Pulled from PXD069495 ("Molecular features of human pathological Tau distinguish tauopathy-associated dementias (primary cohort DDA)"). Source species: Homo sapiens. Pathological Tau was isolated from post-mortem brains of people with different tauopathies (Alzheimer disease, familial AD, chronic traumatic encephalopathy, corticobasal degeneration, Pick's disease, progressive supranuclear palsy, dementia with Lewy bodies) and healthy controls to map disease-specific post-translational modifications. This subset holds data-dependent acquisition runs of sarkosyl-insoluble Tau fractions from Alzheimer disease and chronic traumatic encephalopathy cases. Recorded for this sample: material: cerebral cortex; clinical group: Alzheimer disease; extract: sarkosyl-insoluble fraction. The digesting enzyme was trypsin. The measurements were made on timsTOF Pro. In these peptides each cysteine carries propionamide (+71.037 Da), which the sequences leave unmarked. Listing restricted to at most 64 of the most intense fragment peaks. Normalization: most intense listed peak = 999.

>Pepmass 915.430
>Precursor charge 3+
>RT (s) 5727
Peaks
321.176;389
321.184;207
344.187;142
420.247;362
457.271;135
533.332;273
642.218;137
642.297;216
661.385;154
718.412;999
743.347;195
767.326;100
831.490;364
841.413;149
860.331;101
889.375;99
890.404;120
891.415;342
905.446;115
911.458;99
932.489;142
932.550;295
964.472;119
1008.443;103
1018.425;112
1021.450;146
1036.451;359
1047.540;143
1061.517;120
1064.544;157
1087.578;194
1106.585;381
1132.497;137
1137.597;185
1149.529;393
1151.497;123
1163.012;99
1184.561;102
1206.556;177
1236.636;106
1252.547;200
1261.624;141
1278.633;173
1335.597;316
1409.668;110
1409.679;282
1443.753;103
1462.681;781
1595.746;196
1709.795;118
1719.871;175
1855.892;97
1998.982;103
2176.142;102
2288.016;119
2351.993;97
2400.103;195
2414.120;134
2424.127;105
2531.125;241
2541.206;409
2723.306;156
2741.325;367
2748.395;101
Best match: TIELSDDDFLGECECTLGQIVSSK
Posterior probability: 99%
Also possible: none
Elemental formula: C115H186N28O45S2
Intensity explained: 44%
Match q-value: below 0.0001
Order not shown by the fragments: T1-E3, S5-D8, C13-E14, S22-K24
Ion assignments:
321.176 → y3
344.187 → b3
420.247 → y4
457.271 → b4
533.332 → y5
661.385 → y6
718.412 → y7
831.490 → y8
889.375 → b8
932.550 → y9
1018.425 → b9-18
1036.451 → b9
1106.585 → y10
1149.529 → b10
1206.556 → b11
1335.597 → b12
1409.679 → y12
1595.746 → y14
1855.892 → y16
2288.016 → y20
2424.127 → b21